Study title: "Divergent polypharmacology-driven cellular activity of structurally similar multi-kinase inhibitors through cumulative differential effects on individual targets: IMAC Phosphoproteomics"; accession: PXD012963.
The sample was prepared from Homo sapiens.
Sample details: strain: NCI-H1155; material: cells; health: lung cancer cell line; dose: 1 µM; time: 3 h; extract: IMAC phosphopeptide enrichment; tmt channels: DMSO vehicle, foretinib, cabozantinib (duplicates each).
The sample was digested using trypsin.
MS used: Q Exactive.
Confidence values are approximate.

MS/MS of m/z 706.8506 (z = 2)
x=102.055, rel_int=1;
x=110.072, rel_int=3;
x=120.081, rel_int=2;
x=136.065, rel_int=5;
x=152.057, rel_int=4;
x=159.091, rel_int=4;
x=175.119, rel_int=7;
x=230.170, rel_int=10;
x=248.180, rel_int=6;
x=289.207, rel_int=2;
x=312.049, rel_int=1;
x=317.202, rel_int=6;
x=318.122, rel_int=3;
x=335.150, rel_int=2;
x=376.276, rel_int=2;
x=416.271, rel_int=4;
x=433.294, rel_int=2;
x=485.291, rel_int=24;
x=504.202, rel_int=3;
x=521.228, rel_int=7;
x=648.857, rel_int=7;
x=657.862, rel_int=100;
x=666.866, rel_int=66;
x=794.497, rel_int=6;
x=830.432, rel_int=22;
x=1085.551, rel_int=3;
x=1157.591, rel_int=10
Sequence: (+229.16)-SVS(+79.97)PLVWC(+57.02)R (prob. 0.99)
Chemical formula: C57[13C]4H99N15[15N]O18PS
Precursor mass error: -1.4 ppm
Source protein: SLAIN motif-containing protein 2 (SLAIN2, Q9P270)
Location: 145-153
Organism: Homo sapiens
Measured neutral mass: 1411.687 Da
Residues whose order the peaks leave open: P4-V6
Ion assignments: 159.091: W immonium, 175.119: y1, 230.170: whole tag, 289.207: a1, 317.202: b1, 318.122: y2-NH3, 335.150: y2, 416.271: b2, 485.291: b3-H3PO4, 504.202: y3-NH3, 521.228: y3, 657.862: parent-H3PO4++, 794.497: b6-H3PO4, 830.432: y6